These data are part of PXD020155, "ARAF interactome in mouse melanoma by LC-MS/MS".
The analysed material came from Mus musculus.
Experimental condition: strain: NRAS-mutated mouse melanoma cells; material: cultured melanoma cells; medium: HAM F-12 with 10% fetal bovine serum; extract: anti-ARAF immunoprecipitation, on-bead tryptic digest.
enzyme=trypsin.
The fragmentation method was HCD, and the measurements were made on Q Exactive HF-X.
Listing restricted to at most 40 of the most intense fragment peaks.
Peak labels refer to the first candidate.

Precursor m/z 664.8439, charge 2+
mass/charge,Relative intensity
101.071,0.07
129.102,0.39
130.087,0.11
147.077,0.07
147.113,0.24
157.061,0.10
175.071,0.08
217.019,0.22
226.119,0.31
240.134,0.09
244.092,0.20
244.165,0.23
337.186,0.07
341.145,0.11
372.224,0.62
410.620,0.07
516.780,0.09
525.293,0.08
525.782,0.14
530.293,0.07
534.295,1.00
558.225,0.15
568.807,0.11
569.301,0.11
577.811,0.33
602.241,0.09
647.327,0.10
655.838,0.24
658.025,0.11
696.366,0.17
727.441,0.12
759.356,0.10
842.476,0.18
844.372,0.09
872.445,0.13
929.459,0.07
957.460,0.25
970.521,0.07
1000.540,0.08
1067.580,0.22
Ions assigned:
147.113  y1 +K
372.224  y3 +PQ
727.441  y6 +KNL
842.476  y7 +D
970.521  y8 +Q
1067.580  y9 +P
534.295  y9++
577.811  y10++ +S
175.071  b2 +SS
602.241  b6
844.372  b8 +KN
957.460  b9 +L
129.102  y1-H2O
130.087  y1-NH3
525.293  y9-H2O++
525.782  y9-NH3++
568.807  y10-H2O++
569.301  y10-NH3++
157.061  b2-H2O
244.092  b3-H2O
341.145  b4-H2O
147.077  a2
655.838  prec-H2O++
226.119  int(PQ)
696.366  int(PQDKNL)
101.071  imm. Q
Shortlist:
* SSSPQDKNLPQK, 99%
Modifications: none | Elemental formula: C55H93N17O21 | Error: +0.0 ppm | Share of listed intensity explained: 78% | Residues the ladder does not order: K7-N8, P10-Q11